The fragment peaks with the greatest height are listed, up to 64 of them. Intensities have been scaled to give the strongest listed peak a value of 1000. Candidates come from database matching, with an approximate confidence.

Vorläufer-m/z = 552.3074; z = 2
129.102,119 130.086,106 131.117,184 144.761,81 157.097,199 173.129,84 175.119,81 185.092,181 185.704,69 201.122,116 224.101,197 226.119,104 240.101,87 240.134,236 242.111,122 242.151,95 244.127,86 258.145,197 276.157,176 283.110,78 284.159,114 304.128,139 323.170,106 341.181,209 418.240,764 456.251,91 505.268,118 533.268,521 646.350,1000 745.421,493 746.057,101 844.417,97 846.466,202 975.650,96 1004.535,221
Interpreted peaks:
- y1, 175.119
- y4, 418.240
- y5, 533.268
- y6, 646.350
- y7, 745.421
- y8, 846.466
- y10, 1004.535
- b2, 157.097
- b3, 258.145
- b3-H2O, 240.134
- b4-H2O, 341.181
- a2, 129.102
- int TV-CO, 173.129
- int TV, 201.122
- int GSV-H2O, 226.119
- int GSV, 244.127
Peptide: VGTTVLDGSVR 99%
Chemical formula: C46H82N14O17 | Calculated mass: 1102.5982 Da | Backbone bonds with an ion: 8 of 10 | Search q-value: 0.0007 | Protein match: ATP synthase subunit delta (atpH, P63658) | Residues: 155-165 | Measured neutral mass: 1102.600 Da | Order not fixed by the main ion series: G8-V10

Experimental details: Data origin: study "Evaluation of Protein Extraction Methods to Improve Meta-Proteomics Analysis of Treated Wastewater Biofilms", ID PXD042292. Lysis at 99 °C in method-specific buffer, TCA precipitation, acetone washes, urea resuspension, FASP trypsin digestion, C18 desalting; nanoLC on PepMap C18 (98 min gradient), Q Exactive HF, DDA top-20 HCD. The digesting enzyme was trypsin. For these measurements the instrument was Q Exactive HF.